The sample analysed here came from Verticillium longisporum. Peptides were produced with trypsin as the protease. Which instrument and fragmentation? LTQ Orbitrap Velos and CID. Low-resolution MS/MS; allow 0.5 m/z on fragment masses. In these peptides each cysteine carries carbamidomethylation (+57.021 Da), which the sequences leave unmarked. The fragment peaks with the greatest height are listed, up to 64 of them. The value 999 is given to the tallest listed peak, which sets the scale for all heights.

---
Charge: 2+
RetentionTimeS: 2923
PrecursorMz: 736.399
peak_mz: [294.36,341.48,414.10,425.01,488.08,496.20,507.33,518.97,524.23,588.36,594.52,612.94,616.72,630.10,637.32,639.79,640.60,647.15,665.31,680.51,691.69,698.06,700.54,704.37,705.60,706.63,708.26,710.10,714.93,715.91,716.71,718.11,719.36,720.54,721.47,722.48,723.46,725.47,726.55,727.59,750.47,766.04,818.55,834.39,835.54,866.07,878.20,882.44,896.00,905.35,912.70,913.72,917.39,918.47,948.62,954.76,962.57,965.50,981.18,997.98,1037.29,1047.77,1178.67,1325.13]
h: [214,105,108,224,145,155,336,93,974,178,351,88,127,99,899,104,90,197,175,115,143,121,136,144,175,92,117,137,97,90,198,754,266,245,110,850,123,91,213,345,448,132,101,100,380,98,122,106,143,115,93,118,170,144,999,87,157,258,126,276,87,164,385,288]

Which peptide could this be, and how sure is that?
1. [-17.0265]-QNAQVLIQSNVFK - 0.99

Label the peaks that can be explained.
294.36 y(2), 507.33 y(4), 594.52 y(5), 722.48 y(6), 835.54 y(7), 948.62 y(8), 1047.77 y(9), 588.36 y(10)²⁺, 425.01 b(4), 524.23 b(5), 637.32 b(6), 750.47 b(7), 965.50 b(9), 1178.67 b(11), 496.20 a(5), 727.59 parent-H2O²⁺, 723.46 y(6) isotope

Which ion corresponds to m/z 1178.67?
m/z 1178.67 is b(11): the first 11 residues (QNAQVLIQSNV), charge 1+.

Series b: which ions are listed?
b4, b5, b6, b7, b9 and b11.

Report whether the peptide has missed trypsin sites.
None.

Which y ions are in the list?
y2, y4, y5, y6, y7, y8, y9 and y10.